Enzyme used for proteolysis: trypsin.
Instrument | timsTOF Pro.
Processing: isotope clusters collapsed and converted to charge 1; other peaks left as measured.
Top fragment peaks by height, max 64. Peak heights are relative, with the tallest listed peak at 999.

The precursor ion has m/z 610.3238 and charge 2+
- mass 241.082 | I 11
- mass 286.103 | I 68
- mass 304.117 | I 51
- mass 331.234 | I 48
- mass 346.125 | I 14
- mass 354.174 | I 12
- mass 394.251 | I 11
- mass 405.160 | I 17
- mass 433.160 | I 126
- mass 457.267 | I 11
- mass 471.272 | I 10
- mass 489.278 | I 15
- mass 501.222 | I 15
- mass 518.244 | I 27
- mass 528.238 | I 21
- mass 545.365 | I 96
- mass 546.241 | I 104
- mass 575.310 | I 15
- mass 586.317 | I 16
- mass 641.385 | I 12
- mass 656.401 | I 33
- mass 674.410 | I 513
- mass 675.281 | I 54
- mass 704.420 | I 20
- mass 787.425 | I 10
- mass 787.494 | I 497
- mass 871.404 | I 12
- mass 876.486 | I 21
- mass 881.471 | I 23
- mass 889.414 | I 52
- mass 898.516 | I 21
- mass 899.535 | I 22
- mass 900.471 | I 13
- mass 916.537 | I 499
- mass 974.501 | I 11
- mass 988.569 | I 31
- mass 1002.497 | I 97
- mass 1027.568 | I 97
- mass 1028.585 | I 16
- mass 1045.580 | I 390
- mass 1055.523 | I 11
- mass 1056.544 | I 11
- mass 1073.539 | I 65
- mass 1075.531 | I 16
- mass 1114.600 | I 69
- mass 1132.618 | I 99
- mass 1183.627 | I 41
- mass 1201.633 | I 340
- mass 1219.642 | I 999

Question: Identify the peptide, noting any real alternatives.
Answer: SSEEIEK[hydroxyisobutyryl]LAK
Confidence: highly likely, 90%
Next best: none found

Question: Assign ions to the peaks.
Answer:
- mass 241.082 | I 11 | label unassigned
- mass 286.103 | I 68 | label b3-H2O
- mass 304.117 | I 51 | label b3
- mass 331.234 | I 48 | label y3
- mass 346.125 | I 14 | label int. SEE
- mass 354.174 | I 12 | label unassigned
- mass 394.251 | I 11 | label y6²⁺
- mass 405.160 | I 17 | label a4
- mass 433.160 | I 126 | label b4
- mass 457.267 | I 11 | label int. IEK[hydroxyisobutyryl]
- mass 471.272 | I 10 | label unassigned
- mass 489.278 | I 15 | label unassigned
- mass 501.222 | I 15 | label int. EEIE
- mass 518.244 | I 27 | label a5
- mass 528.238 | I 21 | label b5-H2O
- mass 545.365 | I 96 | label y4
- mass 546.241 | I 104 | label b5
- mass 575.310 | I 15 | label unassigned
- mass 586.317 | I 16 | label unassigned
- mass 641.385 | I 12 | label unassigned
- mass 656.401 | I 33 | label y5-H2O
- mass 674.410 | I 513 | label y5
- mass 675.281 | I 54 | label b6
- mass 704.420 | I 20 | label unassigned
- mass 787.425 | I 10 | label unassigned
- mass 787.494 | I 497 | label y6
- mass 871.404 | I 12 | label b7-H2O
- mass 876.486 | I 21 | label unassigned
- mass 881.471 | I 23 | label unassigned
- mass 889.414 | I 52 | label b7
- mass 898.516 | I 21 | label y7-H2O
- mass 899.535 | I 22 | label unassigned
- mass 900.471 | I 13 | label unassigned
- mass 916.537 | I 499 | label y7
- mass 974.501 | I 11 | label a8
- mass 988.569 | I 31 | label unassigned
- mass 1002.497 | I 97 | label b8
- mass 1027.568 | I 97 | label y8-H2O
- mass 1028.585 | I 16 | label unassigned
- mass 1045.580 | I 390 | label y8
- mass 1055.523 | I 11 | label b9-H2O
- mass 1056.544 | I 11 | label unassigned
- mass 1073.539 | I 65 | label b9
- mass 1075.531 | I 16 | label unassigned
- mass 1114.600 | I 69 | label y9-H2O
- mass 1132.618 | I 99 | label y9
- mass 1183.627 | I 41 | label unassigned
- mass 1201.633 | I 340 | label unassigned
- mass 1219.642 | I 999 | label precursor

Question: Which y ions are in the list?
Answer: y3, y4, y5, y6, y7, y8 and y9.

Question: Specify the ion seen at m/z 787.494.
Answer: The annotation at m/z 787.494 is y6, which stands for the last 6 residues (IEKLAK), charge 1+.

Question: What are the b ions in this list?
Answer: b3, b4, b5, b6, b7, b8 and b9.